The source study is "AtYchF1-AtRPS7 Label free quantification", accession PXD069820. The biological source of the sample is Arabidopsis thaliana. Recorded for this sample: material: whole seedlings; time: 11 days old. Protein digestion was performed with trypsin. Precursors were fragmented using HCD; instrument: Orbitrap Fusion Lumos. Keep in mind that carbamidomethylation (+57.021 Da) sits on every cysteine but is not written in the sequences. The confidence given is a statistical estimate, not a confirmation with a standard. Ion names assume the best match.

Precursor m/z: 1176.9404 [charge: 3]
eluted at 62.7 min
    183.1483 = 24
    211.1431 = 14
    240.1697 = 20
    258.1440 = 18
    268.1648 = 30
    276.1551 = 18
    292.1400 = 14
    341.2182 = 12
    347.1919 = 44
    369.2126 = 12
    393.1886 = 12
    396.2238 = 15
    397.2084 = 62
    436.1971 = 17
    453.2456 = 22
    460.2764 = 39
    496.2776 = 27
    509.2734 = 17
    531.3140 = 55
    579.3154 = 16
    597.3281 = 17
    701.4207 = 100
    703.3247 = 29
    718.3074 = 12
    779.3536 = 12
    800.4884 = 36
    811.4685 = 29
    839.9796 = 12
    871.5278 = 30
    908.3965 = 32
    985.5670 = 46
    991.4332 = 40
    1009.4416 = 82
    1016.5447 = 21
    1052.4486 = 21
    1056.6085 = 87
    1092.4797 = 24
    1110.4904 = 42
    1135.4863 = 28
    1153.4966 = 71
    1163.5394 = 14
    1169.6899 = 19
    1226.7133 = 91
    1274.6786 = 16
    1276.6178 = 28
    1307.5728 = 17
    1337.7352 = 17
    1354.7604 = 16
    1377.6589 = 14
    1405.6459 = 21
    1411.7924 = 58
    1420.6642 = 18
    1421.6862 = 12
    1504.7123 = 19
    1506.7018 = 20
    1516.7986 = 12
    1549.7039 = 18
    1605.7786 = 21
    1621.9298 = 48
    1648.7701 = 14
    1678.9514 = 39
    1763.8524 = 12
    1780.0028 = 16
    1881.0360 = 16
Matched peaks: -
Peptide matches: no confident match
Precursor neutral mass: 3527.799 Da